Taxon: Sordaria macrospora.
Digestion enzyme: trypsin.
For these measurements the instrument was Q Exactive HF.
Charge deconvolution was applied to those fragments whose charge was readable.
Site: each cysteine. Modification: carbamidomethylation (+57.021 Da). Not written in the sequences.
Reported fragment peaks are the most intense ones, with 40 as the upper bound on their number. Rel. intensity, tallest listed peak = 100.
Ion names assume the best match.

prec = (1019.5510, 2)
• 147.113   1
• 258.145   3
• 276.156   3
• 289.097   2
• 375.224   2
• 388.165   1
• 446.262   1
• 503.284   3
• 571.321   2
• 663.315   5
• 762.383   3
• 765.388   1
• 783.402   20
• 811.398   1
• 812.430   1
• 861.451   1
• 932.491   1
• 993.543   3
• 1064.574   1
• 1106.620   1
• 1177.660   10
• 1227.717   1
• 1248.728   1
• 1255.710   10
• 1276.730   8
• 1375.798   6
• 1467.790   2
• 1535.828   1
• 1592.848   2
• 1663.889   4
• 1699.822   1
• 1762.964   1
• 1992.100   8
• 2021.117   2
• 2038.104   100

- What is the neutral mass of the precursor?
  That works out to 2037.087 Da: (m/z − 1.00728) × 2.

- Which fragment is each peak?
  147.113 = y1 | 276.156 = y2 | 375.224 = y3 | 446.262 = y4 | 503.284 = y5 | 663.315 = y6 | 762.383 = y7 | 861.451 = y8 | 932.491 = y9 | 1255.710 = y12 | 1467.790 = y14 | 571.321 = b5 | 783.402 = b7 | 993.543 = b9 | 1106.620 = b10 | 1177.660 = b11 | 1276.730 = b12 | 1375.798 = b13 | 1535.828 = b14 | 1592.848 = b15 | 1663.889 = b16 | 1762.964 = b17 | 258.145 = y2-H2O | 765.388 = b7-H2O | 1248.728 = a12 | 2038.104 = parent | 289.097 = int. CGA | 388.165 = int. VCGA

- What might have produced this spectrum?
  LTAERPDPILAVVCGAVT[+27.9949]K
Est. probability: 90%

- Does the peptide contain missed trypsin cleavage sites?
  No.